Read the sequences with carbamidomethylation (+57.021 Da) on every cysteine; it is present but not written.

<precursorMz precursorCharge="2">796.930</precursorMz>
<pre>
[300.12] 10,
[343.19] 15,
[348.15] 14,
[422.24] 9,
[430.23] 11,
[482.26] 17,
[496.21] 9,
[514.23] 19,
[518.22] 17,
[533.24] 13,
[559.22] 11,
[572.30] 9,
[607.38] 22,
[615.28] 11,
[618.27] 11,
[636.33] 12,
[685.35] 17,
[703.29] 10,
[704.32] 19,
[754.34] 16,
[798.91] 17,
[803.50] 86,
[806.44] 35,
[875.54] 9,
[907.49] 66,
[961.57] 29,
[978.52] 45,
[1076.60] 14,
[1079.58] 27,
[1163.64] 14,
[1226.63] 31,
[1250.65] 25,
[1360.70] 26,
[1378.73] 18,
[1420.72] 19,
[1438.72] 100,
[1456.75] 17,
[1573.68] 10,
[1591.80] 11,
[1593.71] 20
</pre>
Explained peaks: 343.19 (b_3+), 430.23 (b_4+), 607.38 (y_5+), 803.50 (y_7+), 961.57 (y_9+), 1076.60 (y_10+), 1163.64 (y_11+), 1250.65 (y_12+), 1360.70 (y_13-H2O+), 1378.73 (y_13+)
Sequence: TLQSSDSAPVSFLLK
Confidence in the match: very strong
Mods: none
Molecular formula: C71H117N17O24
Share of listed intensity explained: 29%
Cleavages seen: 7 of 14
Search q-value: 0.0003
Species: Mus musculus
Precursor neutral mass: 1591.845 Da
Order not shown by the fragments: T1-L2, S7-A8, P9-V10, S11-K15

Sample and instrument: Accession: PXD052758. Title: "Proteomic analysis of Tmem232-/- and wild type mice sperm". The sample analysed here came from Mus musculus. Recorded for this sample: material: sperm from caudal epididymis; time: 8 weeks old; multiplexed genotypes: Tmem232 knockout and wild type. Digestion: trypsin. These spectra were measured on timsTOF Pro. The peak lists were processed by MaxQuant, which moves fragments of known charge to their 1+ m/z.